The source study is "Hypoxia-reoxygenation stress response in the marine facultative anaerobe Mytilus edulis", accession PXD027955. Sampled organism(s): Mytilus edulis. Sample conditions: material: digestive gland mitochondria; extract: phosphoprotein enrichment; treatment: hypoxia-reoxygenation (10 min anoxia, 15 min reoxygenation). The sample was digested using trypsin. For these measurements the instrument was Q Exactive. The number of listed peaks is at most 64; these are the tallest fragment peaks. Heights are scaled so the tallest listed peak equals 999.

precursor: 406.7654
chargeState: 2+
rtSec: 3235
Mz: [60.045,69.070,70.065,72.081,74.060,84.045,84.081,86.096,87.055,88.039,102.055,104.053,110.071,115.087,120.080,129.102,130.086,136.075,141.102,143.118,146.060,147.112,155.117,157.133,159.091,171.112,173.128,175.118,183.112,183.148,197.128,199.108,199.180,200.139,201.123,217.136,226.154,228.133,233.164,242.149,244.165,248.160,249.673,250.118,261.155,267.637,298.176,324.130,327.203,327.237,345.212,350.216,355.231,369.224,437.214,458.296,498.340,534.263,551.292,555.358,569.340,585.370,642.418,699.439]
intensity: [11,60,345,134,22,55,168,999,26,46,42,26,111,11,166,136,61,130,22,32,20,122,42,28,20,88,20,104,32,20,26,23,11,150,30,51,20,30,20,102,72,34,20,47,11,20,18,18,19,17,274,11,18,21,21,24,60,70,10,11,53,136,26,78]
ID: IGALIPTK
Confidence: very strong
Modified residues: none
Chemical formula: C38H69N9O10
Mass error: -0.6 ppm
Bonds covered: 7 of 7
Protein: tRNA (guanine(26)-N(2))-dimethyltransferase (MEDL_42057, A0A8S3TFV9)
Taxon: Mytilus edulis
Neutral mass: 811.516 Da
Residues the ladder does not order: none
Peak annotations: imm. L/I 86.10, imm. P 70.07, y3 345.21, imm. K-NH3 84.08, y1-H2O 129.10, y1 147.11, b3 242.15, b2 171.11, y7 699.44, y1-NH3 130.09, y2 248.16, a2 143.12, y6 642.42, y4 458.30, PT internal 199.11, imm. T 74.06, y3-H2O 327.20, b4 355.23, a4 327.24